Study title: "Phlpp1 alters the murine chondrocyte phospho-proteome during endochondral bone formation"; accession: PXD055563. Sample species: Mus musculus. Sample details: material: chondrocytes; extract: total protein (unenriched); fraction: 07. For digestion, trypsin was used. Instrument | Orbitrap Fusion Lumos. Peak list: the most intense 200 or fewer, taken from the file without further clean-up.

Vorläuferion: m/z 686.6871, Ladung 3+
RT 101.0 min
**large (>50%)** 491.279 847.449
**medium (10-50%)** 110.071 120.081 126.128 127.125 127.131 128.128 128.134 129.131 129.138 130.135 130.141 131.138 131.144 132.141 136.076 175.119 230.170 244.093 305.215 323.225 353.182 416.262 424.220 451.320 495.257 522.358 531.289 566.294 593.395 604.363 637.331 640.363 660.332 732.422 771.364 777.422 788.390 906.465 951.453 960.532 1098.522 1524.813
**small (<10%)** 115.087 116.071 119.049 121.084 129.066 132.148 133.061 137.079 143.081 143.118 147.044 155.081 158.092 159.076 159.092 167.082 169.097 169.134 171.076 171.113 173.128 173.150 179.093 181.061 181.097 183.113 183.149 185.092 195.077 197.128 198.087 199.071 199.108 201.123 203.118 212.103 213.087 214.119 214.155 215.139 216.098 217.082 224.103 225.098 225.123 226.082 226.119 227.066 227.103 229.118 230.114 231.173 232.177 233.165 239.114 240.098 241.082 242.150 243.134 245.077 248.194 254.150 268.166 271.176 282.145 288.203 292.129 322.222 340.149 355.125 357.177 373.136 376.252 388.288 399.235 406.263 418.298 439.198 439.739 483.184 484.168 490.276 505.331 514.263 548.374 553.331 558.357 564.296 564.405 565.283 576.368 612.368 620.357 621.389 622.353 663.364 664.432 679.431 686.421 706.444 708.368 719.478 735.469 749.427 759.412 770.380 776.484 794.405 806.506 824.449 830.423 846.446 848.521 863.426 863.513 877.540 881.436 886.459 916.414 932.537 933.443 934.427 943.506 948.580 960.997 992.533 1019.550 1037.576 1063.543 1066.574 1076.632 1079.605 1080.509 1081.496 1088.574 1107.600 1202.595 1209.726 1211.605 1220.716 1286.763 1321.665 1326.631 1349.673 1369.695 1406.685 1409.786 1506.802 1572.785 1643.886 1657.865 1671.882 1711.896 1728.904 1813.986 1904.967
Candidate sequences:
#1 [+304.2071]-ADIQDIFYQEDQIR (0.99)
Molecular formula: C85[13C]7H141N21[15N]2O30; Calculated monoisotopic mass: 2057.0390 Da; Precursor error: +0.2 ppm; Backbone bonds with an ion: 13 of 13; Protein match: Small ribosomal subunit protein mS23 (Mrps23, Q8VE22); Stretches of unproven order: none
Identified fragments:
120.081,imm F
121.084,imm F isotope
126.128,reporter
127.125,reporter
127.131,reporter
128.128,reporter
128.134,reporter
129.131,reporter
129.138,reporter
130.135,reporter
130.141,reporter
131.138,reporter
131.144,reporter
132.141,reporter
132.148,reporter
136.076,imm Y
137.079,imm Y isotope
158.092,y1-NH3
175.119,y1
201.123,internal-DI-CO
214.155,internal-IQ-CO
216.098,internal-QD-CO
217.082,internal-ED-CO
227.066,internal-ED-H2O
229.118,internal-DI
242.150,internal-IQ
244.093,internal-QD
245.077,internal-ED
271.176,y2-NH3
288.203,y2
292.129,internal-YQ
305.215,intact tag
355.125,internal-QED-H2O
357.177,internal-DIQ
373.136,internal-QED
376.252,b1
399.235,y3-NH3
416.262,y3
424.220,internal-IFY
439.198,internal-FYQ
491.279,b2
514.263,y4-NH3
531.289,y4
576.368,a3
604.363,b3
660.332,y5
732.422,b4
770.380,y6-H2O
771.364,y6-NH3
788.390,y6
830.423,b5-NH3
847.449,b5
932.537,a6
933.443,y7-H2O
934.427,y7-NH3
943.506,b6-NH3
951.453,y7
960.532,b6
1079.605,a7
1080.509,y8-H2O
1081.496,y8-NH3
1098.522,y8
1107.600,b7
1211.605,y9
1326.631,y10